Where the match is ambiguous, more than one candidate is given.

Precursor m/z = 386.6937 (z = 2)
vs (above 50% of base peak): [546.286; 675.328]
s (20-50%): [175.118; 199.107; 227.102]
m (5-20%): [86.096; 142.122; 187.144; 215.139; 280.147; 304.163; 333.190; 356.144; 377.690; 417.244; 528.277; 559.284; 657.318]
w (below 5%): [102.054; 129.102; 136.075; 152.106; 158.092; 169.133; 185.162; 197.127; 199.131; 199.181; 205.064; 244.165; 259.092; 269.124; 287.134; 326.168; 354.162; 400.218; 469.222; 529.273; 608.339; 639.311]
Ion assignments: no assignments
Ranked matches: unidentified

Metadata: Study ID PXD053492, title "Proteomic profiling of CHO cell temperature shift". The analysed material came from Cricetulus griseus. Sample conditions: strain: CHO-K1 (monoclonal antibody producing); material: cells; medium: SFM-II; treatment: temperature shift to 31 °C. Enzyme used for proteolysis: trypsin. Instrument = Orbitrap Eclipse; fragmentation = HCD.